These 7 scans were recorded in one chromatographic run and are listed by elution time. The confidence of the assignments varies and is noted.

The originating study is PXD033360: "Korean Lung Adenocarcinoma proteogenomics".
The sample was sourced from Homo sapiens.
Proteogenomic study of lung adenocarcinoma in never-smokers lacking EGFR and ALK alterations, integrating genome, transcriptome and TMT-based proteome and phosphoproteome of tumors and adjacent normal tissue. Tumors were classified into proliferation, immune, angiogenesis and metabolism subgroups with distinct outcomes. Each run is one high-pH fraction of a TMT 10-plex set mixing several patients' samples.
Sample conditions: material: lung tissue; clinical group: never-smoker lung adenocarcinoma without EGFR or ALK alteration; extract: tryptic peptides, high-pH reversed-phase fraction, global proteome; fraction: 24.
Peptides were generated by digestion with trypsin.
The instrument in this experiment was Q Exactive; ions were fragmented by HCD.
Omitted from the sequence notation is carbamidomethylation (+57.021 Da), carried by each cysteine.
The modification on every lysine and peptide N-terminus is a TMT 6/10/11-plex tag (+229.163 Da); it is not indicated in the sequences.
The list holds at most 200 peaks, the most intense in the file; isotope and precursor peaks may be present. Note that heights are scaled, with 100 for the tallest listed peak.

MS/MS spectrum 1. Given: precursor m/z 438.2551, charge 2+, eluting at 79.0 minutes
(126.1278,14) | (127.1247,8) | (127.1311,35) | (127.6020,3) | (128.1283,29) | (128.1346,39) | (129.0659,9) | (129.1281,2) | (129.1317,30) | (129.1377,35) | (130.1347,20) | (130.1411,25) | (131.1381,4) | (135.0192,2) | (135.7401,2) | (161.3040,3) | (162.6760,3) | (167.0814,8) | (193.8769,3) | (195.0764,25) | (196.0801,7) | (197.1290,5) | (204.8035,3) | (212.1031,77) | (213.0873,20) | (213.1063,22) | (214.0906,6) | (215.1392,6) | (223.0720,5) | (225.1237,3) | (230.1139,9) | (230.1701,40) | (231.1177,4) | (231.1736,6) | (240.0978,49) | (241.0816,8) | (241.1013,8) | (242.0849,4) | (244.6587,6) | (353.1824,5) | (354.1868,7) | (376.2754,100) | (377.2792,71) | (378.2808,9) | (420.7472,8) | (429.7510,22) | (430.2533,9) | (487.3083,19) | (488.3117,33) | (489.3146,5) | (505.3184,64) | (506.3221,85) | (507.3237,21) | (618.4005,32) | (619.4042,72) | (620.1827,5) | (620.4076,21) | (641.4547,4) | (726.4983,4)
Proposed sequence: no reliable match

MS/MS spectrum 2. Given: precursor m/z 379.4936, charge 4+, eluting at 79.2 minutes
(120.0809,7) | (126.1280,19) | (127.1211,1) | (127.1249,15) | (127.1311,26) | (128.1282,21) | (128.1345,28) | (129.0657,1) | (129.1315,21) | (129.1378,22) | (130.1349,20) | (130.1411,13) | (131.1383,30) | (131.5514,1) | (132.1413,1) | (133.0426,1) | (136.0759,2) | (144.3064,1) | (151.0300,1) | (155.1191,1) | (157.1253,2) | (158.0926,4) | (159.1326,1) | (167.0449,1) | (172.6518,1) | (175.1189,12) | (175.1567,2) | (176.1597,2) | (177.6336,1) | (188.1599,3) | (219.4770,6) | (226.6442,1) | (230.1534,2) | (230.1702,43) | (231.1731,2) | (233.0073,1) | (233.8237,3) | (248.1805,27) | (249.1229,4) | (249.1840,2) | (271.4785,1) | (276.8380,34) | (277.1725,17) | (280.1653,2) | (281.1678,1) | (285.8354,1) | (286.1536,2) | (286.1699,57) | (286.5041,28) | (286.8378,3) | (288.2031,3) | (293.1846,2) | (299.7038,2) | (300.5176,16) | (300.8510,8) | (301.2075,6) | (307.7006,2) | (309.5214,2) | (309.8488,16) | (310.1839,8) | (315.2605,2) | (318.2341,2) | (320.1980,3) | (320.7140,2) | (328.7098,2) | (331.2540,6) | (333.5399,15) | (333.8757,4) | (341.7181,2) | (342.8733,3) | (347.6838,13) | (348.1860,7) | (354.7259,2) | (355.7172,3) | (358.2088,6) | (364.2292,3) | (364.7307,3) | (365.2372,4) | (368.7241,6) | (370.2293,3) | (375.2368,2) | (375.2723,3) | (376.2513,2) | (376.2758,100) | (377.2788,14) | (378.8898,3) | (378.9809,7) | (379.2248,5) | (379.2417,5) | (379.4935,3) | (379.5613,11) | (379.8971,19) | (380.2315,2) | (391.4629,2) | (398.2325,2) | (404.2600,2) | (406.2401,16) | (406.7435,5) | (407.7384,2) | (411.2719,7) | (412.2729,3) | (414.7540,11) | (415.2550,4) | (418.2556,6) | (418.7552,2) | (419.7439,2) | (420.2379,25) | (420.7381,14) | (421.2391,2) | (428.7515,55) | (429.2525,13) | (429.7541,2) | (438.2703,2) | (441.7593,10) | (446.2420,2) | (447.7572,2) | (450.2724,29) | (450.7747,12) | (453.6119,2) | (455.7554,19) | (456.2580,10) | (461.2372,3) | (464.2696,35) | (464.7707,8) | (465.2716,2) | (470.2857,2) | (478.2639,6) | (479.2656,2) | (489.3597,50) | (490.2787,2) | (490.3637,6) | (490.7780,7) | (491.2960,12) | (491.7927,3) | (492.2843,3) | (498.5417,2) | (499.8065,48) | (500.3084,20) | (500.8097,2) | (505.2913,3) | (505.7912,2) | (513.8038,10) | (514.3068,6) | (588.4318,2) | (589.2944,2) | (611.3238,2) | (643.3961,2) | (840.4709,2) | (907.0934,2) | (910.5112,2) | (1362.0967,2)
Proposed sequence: RNRAEAVLK 75% or something unlisted 25%
Marked peaks: y1 (376.2758), b5³⁺ (286.1699), b5²⁺ (428.7515), y2 (489.3597), tag ion (230.1702), b6²⁺ (464.2696), reporter ion (131.1383), reporter ion (128.1345), b5³⁺+i (286.5041), reporter ion (127.1311), b5-NH3²⁺ (420.2379), reporter ion (129.1378), reporter ion (129.1315), reporter ion (128.1282), reporter ion (130.1349), b6-NH3²⁺ (455.7554), reporter ion (126.1280), b6³⁺ (309.8488), reporter ion (127.1249), y1+i (377.2788), b5-NH3²⁺+i (420.7381), reporter ion (130.1411), b5²⁺+i (429.2525), b7²⁺ (513.8038), b6-NH3²⁺+i (456.2580), b6²⁺+i (464.7707), b6³⁺+i (310.1839), b3³⁺ (219.4770), y2+i (490.3637), b7²⁺+i (514.3068), b4²⁺ (364.2292), b7³⁺ (342.8733), b4-NH3²⁺ (355.7172), b7-NH3²⁺ (505.2913), precursor⁴⁺ (379.4935), b3-NH3²⁺ (320.1980), b5³⁺+2i (286.8378), b4²⁺+i (364.7307), b7-NH3²⁺+i (505.7912), precursor-NH3⁴⁺ (375.2368), b6-NH3 (910.5112), y3 (588.4318), b3²⁺ (328.7098), b6²⁺+2i (465.2716), tag ion+i (231.1731), b5²⁺+2i (429.7541), b5-H2O²⁺ (419.7439), b5-NH3²⁺+2i (421.2391), reporter ion+i (132.1413), reporter ion (127.1211)

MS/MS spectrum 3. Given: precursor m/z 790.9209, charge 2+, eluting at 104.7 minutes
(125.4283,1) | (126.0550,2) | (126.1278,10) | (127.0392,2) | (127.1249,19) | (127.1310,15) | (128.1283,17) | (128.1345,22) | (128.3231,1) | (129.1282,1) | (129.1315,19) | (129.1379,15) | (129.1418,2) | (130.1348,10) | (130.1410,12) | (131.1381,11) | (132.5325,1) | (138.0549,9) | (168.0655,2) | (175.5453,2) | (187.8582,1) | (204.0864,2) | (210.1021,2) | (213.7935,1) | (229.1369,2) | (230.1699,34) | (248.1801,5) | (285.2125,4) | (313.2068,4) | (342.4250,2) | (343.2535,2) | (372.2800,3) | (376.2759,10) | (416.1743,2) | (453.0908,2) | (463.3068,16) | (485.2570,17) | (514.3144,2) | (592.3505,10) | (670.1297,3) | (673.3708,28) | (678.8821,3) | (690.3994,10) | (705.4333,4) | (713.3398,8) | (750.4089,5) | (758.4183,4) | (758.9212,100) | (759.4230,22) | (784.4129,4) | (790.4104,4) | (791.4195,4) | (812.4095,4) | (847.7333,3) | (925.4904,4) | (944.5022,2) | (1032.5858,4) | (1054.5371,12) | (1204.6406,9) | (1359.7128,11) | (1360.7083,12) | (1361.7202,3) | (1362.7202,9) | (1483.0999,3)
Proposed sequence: M(ox)GDNNVIESK 90%
Marked peaks: precursor-CH4SO²⁺ (758.9212), tag ion (230.1699), precursor-CH4SO²⁺+i (759.4230), reporter ion (128.1345), reporter ion (129.1315), reporter ion (127.1249), reporter ion (128.1283), b3-CH4SO (485.2570), y2 (463.3068), reporter ion (129.1379), reporter ion (127.1310), reporter ion (130.1410), b8-CH4SO (1054.5371), reporter ion (131.1381), y3 (592.3505), y1 (376.2759), reporter ion (130.1348), reporter ion (126.1278), y9 (1204.6406), b5-CH4SO (713.3398), y4 (705.4333), b6-CH4SO (812.4095), b7-CH4SO (925.4904), y7 (1032.5858), reporter ion (129.1418), reporter ion (129.1282)

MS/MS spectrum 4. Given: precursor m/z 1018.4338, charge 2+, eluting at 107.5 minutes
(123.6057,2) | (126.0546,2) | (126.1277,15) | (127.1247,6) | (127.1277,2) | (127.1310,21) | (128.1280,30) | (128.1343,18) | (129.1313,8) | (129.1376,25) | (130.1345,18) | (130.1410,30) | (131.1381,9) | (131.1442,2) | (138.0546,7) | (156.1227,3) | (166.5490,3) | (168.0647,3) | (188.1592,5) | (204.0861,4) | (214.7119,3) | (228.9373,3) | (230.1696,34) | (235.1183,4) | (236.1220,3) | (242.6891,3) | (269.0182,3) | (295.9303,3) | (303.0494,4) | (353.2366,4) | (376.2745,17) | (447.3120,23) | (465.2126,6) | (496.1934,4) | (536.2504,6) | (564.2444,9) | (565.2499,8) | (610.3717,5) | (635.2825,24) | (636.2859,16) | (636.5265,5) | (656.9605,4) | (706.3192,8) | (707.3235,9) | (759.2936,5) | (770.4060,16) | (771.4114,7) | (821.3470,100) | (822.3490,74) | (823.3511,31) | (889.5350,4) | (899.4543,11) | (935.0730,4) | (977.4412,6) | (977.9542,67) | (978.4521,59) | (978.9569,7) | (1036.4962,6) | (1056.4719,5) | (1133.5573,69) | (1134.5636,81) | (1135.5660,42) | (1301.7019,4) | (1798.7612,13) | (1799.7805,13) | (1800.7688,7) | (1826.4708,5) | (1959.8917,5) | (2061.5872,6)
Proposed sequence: no peptide assigned

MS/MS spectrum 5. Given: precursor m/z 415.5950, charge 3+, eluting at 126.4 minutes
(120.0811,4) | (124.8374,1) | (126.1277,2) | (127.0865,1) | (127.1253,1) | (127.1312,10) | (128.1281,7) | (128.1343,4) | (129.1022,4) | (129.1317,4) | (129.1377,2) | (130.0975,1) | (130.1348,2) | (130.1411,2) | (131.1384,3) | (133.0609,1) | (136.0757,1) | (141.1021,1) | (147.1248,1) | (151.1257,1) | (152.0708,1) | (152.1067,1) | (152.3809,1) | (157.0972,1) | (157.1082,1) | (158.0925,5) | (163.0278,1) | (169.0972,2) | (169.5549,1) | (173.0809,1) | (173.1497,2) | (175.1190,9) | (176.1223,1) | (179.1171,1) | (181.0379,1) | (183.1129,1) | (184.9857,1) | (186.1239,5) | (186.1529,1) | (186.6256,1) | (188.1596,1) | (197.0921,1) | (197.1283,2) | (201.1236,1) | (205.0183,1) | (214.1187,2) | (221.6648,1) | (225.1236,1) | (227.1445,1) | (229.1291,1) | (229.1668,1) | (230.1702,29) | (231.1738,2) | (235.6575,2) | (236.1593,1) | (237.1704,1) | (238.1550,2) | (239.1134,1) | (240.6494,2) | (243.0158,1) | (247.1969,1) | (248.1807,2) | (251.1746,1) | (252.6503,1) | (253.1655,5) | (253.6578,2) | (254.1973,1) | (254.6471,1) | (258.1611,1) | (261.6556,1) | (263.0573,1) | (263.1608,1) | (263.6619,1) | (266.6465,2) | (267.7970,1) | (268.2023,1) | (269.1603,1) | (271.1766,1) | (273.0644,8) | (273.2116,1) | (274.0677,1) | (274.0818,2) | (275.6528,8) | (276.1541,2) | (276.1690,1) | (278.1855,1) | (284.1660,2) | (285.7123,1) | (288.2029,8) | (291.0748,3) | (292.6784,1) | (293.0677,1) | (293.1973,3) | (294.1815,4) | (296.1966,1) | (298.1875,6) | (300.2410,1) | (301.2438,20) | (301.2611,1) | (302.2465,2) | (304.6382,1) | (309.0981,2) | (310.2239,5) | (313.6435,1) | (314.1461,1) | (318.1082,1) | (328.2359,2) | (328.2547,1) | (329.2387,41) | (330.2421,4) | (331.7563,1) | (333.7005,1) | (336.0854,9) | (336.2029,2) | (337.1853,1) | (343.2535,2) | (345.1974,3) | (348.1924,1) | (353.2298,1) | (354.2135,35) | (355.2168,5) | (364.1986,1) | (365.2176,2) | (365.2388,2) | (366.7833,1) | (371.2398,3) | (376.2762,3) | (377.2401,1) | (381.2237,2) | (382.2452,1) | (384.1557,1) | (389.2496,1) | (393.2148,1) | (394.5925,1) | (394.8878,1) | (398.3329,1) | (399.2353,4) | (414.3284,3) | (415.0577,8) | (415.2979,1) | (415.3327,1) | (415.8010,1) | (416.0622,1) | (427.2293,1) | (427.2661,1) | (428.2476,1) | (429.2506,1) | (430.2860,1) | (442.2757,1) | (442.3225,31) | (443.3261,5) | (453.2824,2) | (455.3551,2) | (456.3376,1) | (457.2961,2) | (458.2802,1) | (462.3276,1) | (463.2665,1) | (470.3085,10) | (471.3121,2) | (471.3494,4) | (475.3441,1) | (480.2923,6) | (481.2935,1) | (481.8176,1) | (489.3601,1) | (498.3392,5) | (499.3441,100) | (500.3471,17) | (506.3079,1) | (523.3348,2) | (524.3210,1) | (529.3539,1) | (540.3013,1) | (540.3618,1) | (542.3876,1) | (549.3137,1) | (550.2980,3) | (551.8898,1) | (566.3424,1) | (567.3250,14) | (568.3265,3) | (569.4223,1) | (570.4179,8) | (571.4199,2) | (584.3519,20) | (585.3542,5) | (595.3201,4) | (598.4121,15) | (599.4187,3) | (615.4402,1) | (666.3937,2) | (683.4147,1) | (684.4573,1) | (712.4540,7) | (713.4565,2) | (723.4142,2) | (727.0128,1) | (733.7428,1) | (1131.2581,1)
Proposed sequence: unidentified

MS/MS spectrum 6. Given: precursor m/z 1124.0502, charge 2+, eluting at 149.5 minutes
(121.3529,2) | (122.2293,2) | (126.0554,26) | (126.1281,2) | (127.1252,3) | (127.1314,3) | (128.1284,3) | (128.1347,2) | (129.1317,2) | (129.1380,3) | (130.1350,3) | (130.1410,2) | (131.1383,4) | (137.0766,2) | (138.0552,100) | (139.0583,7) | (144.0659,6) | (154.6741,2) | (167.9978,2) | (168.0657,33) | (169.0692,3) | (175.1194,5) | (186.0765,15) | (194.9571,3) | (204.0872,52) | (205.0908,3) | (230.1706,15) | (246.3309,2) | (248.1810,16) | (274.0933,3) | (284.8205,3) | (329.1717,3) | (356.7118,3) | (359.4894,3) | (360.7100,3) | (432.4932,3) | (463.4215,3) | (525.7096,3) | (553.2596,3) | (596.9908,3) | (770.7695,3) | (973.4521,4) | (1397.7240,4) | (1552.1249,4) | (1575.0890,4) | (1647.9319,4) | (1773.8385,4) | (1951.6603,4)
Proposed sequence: no reliable match

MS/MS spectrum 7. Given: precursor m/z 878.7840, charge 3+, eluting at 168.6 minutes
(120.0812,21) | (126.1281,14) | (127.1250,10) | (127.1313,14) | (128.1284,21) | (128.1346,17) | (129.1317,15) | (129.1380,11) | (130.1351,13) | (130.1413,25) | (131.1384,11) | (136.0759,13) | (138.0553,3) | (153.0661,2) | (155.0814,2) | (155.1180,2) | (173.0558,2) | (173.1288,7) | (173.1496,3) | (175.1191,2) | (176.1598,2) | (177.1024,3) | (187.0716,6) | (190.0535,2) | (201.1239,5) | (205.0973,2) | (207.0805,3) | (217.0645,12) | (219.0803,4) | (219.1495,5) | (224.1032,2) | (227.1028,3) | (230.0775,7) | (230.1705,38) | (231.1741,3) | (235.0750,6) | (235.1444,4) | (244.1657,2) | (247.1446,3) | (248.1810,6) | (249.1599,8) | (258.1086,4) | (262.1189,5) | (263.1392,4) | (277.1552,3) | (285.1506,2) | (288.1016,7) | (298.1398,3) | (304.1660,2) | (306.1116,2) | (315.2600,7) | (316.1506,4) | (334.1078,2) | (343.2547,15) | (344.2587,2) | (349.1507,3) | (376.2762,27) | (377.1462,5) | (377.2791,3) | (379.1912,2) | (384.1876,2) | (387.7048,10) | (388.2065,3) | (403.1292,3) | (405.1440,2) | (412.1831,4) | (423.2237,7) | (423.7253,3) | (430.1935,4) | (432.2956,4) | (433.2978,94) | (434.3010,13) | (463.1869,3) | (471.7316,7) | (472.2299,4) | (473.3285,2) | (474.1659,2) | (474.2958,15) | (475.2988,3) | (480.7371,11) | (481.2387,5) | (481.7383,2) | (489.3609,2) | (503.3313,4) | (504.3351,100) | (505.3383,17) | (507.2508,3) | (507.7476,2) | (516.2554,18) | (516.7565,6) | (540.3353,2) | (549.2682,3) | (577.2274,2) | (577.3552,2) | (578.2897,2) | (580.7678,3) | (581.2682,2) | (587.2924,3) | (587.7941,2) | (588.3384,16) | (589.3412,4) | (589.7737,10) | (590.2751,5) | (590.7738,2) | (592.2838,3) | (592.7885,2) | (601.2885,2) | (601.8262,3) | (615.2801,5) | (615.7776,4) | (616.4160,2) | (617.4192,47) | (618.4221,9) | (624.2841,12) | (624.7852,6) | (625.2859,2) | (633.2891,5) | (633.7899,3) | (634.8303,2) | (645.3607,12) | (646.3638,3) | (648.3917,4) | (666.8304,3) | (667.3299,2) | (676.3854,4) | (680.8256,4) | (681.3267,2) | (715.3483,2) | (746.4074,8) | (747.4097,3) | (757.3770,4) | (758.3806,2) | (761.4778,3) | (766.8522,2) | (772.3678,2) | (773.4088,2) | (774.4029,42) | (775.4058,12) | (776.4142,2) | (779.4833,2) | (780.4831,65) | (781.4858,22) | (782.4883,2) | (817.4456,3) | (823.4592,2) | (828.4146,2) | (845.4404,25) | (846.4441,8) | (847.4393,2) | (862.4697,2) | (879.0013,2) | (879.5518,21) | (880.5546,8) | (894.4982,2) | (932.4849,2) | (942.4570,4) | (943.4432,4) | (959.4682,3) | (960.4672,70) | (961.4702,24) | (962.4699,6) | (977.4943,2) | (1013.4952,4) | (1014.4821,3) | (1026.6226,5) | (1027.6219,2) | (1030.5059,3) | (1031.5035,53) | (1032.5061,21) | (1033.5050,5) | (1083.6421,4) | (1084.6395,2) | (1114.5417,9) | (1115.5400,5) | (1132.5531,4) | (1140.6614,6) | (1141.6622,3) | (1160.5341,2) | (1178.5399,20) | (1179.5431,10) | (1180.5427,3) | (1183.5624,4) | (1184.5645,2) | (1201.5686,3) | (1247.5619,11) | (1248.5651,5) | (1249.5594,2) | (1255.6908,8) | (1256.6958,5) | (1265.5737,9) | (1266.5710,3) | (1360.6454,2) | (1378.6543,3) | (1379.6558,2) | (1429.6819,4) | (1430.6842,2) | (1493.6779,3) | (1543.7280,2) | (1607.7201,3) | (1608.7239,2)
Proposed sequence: unknown